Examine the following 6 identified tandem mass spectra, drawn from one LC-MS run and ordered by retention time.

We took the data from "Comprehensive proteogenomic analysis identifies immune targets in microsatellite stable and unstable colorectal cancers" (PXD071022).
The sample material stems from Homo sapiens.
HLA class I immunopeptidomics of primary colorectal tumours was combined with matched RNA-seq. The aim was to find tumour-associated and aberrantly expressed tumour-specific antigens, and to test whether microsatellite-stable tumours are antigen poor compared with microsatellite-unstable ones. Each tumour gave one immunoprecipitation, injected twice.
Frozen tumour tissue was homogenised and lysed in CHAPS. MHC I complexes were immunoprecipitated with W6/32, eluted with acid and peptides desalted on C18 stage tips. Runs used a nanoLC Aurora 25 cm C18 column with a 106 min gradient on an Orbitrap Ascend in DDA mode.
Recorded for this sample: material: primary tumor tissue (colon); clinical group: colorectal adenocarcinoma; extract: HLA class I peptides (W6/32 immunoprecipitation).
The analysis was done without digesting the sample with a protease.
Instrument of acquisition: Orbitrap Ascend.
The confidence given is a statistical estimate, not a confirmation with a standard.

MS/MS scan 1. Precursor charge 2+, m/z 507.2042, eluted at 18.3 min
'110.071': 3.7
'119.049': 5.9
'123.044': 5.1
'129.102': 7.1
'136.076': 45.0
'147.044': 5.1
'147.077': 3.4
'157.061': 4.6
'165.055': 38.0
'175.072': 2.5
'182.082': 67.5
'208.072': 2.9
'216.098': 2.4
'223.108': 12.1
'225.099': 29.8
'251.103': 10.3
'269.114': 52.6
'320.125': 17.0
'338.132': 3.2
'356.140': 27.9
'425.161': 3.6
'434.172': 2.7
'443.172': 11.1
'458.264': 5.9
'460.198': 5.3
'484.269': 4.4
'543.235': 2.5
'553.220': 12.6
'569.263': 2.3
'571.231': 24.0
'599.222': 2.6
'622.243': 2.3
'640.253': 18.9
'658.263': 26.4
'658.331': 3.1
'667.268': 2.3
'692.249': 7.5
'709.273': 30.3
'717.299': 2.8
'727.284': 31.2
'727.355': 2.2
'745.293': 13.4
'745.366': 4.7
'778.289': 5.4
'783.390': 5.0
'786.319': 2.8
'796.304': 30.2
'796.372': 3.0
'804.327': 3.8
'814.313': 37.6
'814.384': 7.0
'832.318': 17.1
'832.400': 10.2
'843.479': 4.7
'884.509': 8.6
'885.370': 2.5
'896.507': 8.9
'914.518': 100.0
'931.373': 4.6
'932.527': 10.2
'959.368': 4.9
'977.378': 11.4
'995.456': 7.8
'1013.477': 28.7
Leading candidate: SHMSQSSSY
Conf.: firm, 99%
Mods: none; Bond coverage: 7 of 8; From protein: Transcription factor 12 (TCF12, Q99081); Protein's organism: Homo sapiens; Measured neutral mass: 1012.394 Da
Interpreted peaks:
'110.071': 3.7 = immonium H
'119.049': 5.9 = ?
'123.044': 5.1 = ?
'129.102': 7.1 = ?
'136.076': 45.0 = immonium Y
'147.044': 5.1 = ?
'147.077': 3.4 = int SS-CO
'157.061': 4.6 = int SS-H2O
'165.055': 38.0 = ?
'175.072': 2.5 = int SS
'182.082': 67.5 = y1
'208.072': 2.9 = ?
'216.098': 2.4 = int SQ
'223.108': 12.1 = ?
'225.099': 29.8 = b2
'251.103': 10.3 = y2-H2O
'269.114': 52.6 = y2
'320.125': 17.0 = ?
'338.132': 3.2 = b3-H2O
'356.140': 27.9 = b3
'425.161': 3.6 = b4-H2O
'434.172': 2.7 = int MSQS
'443.172': 11.1 = b4
'458.264': 5.9 = ?
'460.198': 5.3 = ?
'484.269': 4.4 = ?
'543.235': 2.5 = a5
'553.220': 12.6 = b5-H2O
'569.263': 2.3 = ?
'571.231': 24.0 = b5
'599.222': 2.6 = ?
'622.243': 2.3 = ?
'640.253': 18.9 = b6-H2O
'658.263': 26.4 = b6
'658.331': 3.1 = ?
'667.268': 2.3 = ?
'692.249': 7.5 = ?
'709.273': 30.3 = ?
'717.299': 2.8 = a7
'727.284': 31.2 = b7-H2O
'727.355': 2.2 = ?
'745.293': 13.4 = b7
'745.366': 4.7 = ?
'778.289': 5.4 = ?
'783.390': 5.0 = ?
'786.319': 2.8 = ?
'796.304': 30.2 = ?
'796.372': 3.0 = ?
'804.327': 3.8 = ?
'814.313': 37.6 = b8-H2O
'814.384': 7.0 = ?
'832.318': 17.1 = ?
'832.400': 10.2 = ?
'843.479': 4.7 = ?
'884.509': 8.6 = ?
'885.370': 2.5 = ?
'896.507': 8.9 = ?
'914.518': 100.0 = ?
'931.373': 4.6 = ?
'932.527': 10.2 = ?
'959.368': 4.9 = ?
'977.378': 11.4 = ?
'995.456': 7.8 = ?
'1013.477': 28.7 = ?

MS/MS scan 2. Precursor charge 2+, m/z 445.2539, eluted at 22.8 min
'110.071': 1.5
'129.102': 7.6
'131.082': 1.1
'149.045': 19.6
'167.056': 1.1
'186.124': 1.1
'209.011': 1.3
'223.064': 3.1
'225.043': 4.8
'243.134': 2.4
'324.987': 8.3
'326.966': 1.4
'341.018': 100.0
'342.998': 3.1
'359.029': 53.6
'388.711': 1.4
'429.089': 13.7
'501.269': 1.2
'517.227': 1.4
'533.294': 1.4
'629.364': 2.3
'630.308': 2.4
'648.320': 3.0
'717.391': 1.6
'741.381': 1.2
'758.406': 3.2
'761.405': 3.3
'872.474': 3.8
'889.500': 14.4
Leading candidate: KLDSGKEL
Conf.: good, 90%
Mods: none; Bond coverage: 6 of 7; Measured neutral mass: 888.493 Da
Interpreted peaks:
'110.071': 1.5 = ?
'129.102': 7.6 = ?
'131.082': 1.1 = ?
'149.045': 19.6 = ?
'167.056': 1.1 = ?
'186.124': 1.1 = ?
'209.011': 1.3 = ?
'223.064': 3.1 = ?
'225.043': 4.8 = ?
'243.134': 2.4 = y2-H2O
'324.987': 8.3 = ?
'326.966': 1.4 = ?
'341.018': 100.0 = ?
'342.998': 3.1 = ?
'359.029': 53.6 = ?
'388.711': 1.4 = ?
'429.089': 13.7 = ?
'501.269': 1.2 = b5
'517.227': 1.4 = ?
'533.294': 1.4 = y5
'629.364': 2.3 = b6
'630.308': 2.4 = y6-H2O
'648.320': 3.0 = y6
'717.391': 1.6 = ?
'741.381': 1.2 = b7-NH3
'758.406': 3.2 = b7
'761.405': 3.3 = y7
'872.474': 3.8 = ?
'889.500': 14.4 = parent

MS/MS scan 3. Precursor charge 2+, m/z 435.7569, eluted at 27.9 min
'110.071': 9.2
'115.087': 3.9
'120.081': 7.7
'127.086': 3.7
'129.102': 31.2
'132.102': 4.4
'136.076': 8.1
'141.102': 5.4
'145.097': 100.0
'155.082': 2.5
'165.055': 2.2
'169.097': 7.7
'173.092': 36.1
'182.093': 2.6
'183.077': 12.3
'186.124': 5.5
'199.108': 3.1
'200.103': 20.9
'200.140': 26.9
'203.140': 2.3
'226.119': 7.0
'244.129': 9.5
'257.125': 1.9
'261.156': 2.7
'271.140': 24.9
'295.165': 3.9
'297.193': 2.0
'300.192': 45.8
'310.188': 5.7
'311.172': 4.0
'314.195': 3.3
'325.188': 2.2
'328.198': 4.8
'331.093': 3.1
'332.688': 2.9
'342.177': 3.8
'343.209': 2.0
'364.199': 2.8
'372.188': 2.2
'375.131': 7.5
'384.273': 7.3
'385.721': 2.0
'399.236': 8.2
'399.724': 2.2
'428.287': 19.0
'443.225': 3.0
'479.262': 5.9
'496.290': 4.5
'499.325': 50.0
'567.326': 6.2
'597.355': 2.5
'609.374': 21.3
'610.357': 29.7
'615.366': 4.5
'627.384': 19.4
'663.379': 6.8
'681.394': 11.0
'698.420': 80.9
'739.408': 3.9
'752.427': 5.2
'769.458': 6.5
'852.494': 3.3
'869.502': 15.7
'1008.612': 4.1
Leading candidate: TAAQAKPAL
Conf.: firm, 99%
Mods: none; Bond coverage: 8 of 8; From protein: Treacle protein (TCOF1, Q13428); Protein's organism: Homo sapiens; Measured neutral mass: 869.499 Da
Interpreted peaks:
'110.071': 9.2 = ?
'115.087': 3.9 = ?
'120.081': 7.7 = ?
'127.086': 3.7 = ?
'129.102': 31.2 = ?
'132.102': 4.4 = y1
'136.076': 8.1 = ?
'141.102': 5.4 = int PA-CO
'145.097': 100.0 = a2
'155.082': 2.5 = b2-H2O
'165.055': 2.2 = ?
'169.097': 7.7 = int PA
'173.092': 36.1 = b2
'182.093': 2.6 = ?
'183.077': 12.3 = ?
'186.124': 5.5 = ?
'199.108': 3.1 = ?
'200.103': 20.9 = int AQ
'200.140': 26.9 = int AK
'203.140': 2.3 = y2
'226.119': 7.0 = b3-H2O
'244.129': 9.5 = b3
'257.125': 1.9 = ?
'261.156': 2.7 = ?
'271.140': 24.9 = int AAQ
'295.165': 3.9 = ?
'297.193': 2.0 = int AKP
'300.192': 45.8 = y3
'310.188': 5.7 = ?
'311.172': 4.0 = ?
'314.195': 3.3 = y6++
'325.188': 2.2 = ?
'328.198': 4.8 = int QAK
'331.093': 3.1 = ?
'332.688': 2.9 = ?
'342.177': 3.8 = int AAQA
'343.209': 2.0 = ?
'364.199': 2.8 = ?
'372.188': 2.2 = b4
'375.131': 7.5 = ?
'384.273': 7.3 = ?
'385.721': 2.0 = ?
'399.236': 8.2 = int AQAK
'399.724': 2.2 = ?
'428.287': 19.0 = y4
'443.225': 3.0 = b5
'479.262': 5.9 = ?
'496.290': 4.5 = ?
'499.325': 50.0 = y5
'567.326': 6.2 = ?
'597.355': 2.5 = ?
'609.374': 21.3 = ?
'610.357': 29.7 = y6-NH3
'615.366': 4.5 = ?
'627.384': 19.4 = y6
'663.379': 6.8 = ?
'681.394': 11.0 = y7-NH3
'698.420': 80.9 = y7
'739.408': 3.9 = b8
'752.427': 5.2 = y8-NH3
'769.458': 6.5 = y8
'852.494': 3.3 = ?
'869.502': 15.7 = ?
'1008.612': 4.1 = ?

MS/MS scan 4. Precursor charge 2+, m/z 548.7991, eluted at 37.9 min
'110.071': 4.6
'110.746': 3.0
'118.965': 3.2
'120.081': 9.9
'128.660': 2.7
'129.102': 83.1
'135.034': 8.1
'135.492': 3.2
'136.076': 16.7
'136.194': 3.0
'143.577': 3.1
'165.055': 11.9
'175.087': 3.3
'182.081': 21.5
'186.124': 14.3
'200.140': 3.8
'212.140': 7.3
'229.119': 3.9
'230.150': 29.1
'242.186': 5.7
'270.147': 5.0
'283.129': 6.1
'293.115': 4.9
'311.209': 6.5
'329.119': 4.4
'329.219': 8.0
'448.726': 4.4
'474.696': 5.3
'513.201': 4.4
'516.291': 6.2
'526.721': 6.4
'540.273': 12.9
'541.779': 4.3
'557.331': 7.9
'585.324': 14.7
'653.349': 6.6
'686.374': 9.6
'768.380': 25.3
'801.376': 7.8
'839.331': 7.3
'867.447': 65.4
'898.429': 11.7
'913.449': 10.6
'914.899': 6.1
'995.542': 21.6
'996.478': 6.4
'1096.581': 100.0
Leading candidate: TKVDIKETY
Conf.: firm, 99%
Mods: none; Bond coverage: 7 of 8; From protein: Cerebral cavernous malformations 2 protein (CCM2, Q9BSQ5); Protein's organism: Homo sapiens; Measured neutral mass: 1095.584 Da
Interpreted peaks:
'110.071': 4.6 = ?
'110.746': 3.0 = ?
'118.965': 3.2 = ?
'120.081': 9.9 = ?
'128.660': 2.7 = ?
'129.102': 83.1 = ?
'135.034': 8.1 = ?
'135.492': 3.2 = ?
'136.076': 16.7 = immonium Y
'136.194': 3.0 = ?
'143.577': 3.1 = ?
'165.055': 11.9 = ?
'175.087': 3.3 = ?
'182.081': 21.5 = y1
'186.124': 14.3 = ?
'200.140': 3.8 = ?
'212.140': 7.3 = b2-H2O
'229.119': 3.9 = ?
'230.150': 29.1 = b2
'242.186': 5.7 = ?
'270.147': 5.0 = ?
'283.129': 6.1 = y2
'293.115': 4.9 = ?
'311.209': 6.5 = b3-H2O
'329.119': 4.4 = ?
'329.219': 8.0 = b3
'448.726': 4.4 = ?
'474.696': 5.3 = ?
'513.201': 4.4 = ?
'516.291': 6.2 = ?
'526.721': 6.4 = ?
'540.273': 12.9 = y4
'541.779': 4.3 = ?
'557.331': 7.9 = b5
'585.324': 14.7 = ?
'653.349': 6.6 = y5
'686.374': 9.6 = ?
'768.380': 25.3 = y6
'801.376': 7.8 = ?
'839.331': 7.3 = ?
'867.447': 65.4 = y7
'898.429': 11.7 = ?
'913.449': 10.6 = ?
'914.899': 6.1 = ?
'995.542': 21.6 = y8
'996.478': 6.4 = ?
'1096.581': 100.0 = ?

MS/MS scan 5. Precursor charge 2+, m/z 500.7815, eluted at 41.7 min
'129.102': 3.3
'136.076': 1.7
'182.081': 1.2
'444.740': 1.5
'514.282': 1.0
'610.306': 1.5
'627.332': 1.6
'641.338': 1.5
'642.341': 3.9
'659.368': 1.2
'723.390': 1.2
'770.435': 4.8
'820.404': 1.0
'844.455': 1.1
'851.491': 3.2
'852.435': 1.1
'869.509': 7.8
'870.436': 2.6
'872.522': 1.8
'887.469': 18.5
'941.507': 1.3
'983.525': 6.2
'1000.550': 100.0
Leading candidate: RANERLEL
Conf.: good, 90%
Mods: none; Bond coverage: 3 of 7; Measured neutral mass: 999.548 Da
Interpreted peaks:
'129.102': 3.3 = ?
'136.076': 1.7 = ?
'182.081': 1.2 = ?
'444.740': 1.5 = ?
'514.282': 1.0 = ?
'610.306': 1.5 = b5-NH3
'627.332': 1.6 = b5
'641.338': 1.5 = ?
'642.341': 3.9 = y5-NH3
'659.368': 1.2 = y5
'723.390': 1.2 = b6-NH3
'770.435': 4.8 = ?
'820.404': 1.0 = ?
'844.455': 1.1 = y7
'851.491': 3.2 = ?
'852.435': 1.1 = b7-NH3
'869.509': 7.8 = ?
'870.436': 2.6 = ?
'872.522': 1.8 = ?
'887.469': 18.5 = ?
'941.507': 1.3 = ?
'983.525': 6.2 = ?
'1000.550': 100.0 = parent

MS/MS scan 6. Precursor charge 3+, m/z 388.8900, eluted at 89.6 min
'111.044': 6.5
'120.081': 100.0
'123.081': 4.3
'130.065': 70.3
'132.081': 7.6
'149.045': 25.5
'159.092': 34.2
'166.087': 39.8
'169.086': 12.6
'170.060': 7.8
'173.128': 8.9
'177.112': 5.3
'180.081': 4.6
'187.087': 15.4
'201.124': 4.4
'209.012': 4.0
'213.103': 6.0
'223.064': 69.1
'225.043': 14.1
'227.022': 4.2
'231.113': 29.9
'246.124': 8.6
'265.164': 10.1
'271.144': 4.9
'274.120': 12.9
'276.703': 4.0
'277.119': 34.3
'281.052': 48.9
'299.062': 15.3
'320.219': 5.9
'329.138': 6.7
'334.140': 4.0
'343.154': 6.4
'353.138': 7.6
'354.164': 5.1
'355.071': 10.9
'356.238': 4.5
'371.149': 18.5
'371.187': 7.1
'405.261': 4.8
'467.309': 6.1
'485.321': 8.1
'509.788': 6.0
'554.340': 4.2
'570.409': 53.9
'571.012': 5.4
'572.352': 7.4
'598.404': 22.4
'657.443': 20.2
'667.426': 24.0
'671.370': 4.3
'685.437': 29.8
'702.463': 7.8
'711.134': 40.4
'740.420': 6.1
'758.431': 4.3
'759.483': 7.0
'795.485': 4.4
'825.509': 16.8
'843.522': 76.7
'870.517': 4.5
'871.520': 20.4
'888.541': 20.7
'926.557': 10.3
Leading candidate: RKLSISWQF
Conf.: firm, 99%
Mods: none; Bond coverage: 5 of 8; From protein: DnaJ homolog subfamily C member 16 (DNAJC16, Q9Y2G8); Protein's organism: Homo sapiens; Measured neutral mass: 1163.648 Da
Interpreted peaks:
'111.044': 6.5 = ?
'120.081': 100.0 = immonium F
'123.081': 4.3 = ?
'130.065': 70.3 = ?
'132.081': 7.6 = ?
'149.045': 25.5 = ?
'159.092': 34.2 = immonium W
'166.087': 39.8 = y1
'169.086': 12.6 = ?
'170.060': 7.8 = ?
'173.128': 8.9 = ?
'177.112': 5.3 = ?
'180.081': 4.6 = ?
'187.087': 15.4 = ?
'201.124': 4.4 = ?
'209.012': 4.0 = ?
'213.103': 6.0 = ?
'223.064': 69.1 = ?
'225.043': 14.1 = ?
'227.022': 4.2 = ?
'231.113': 29.9 = ?
'246.124': 8.6 = ?
'265.164': 10.1 = ?
'271.144': 4.9 = ?
'274.120': 12.9 = ?
'276.703': 4.0 = ?
'277.119': 34.3 = y2-NH3
'281.052': 48.9 = ?
'299.062': 15.3 = ?
'320.219': 5.9 = ?
'329.138': 6.7 = ?
'334.140': 4.0 = ?
'343.154': 6.4 = ?
'353.138': 7.6 = ?
'354.164': 5.1 = ?
'355.071': 10.9 = ?
'356.238': 4.5 = ?
'371.149': 18.5 = ?
'371.187': 7.1 = ?
'405.261': 4.8 = ?
'467.309': 6.1 = b4-H2O
'485.321': 8.1 = b4
'509.788': 6.0 = ?
'554.340': 4.2 = ?
'570.409': 53.9 = a5
'571.012': 5.4 = ?
'572.352': 7.4 = ?
'598.404': 22.4 = b5
'657.443': 20.2 = a6
'667.426': 24.0 = b6-H2O
'671.370': 4.3 = ?
'685.437': 29.8 = b6
'702.463': 7.8 = ?
'711.134': 40.4 = ?
'740.420': 6.1 = ?
'758.431': 4.3 = ?
'759.483': 7.0 = ?
'795.485': 4.4 = ?
'825.509': 16.8 = ?
'843.522': 76.7 = a7
'870.517': 4.5 = ?
'871.520': 20.4 = b7
'888.541': 20.7 = ?
'926.557': 10.3 = ?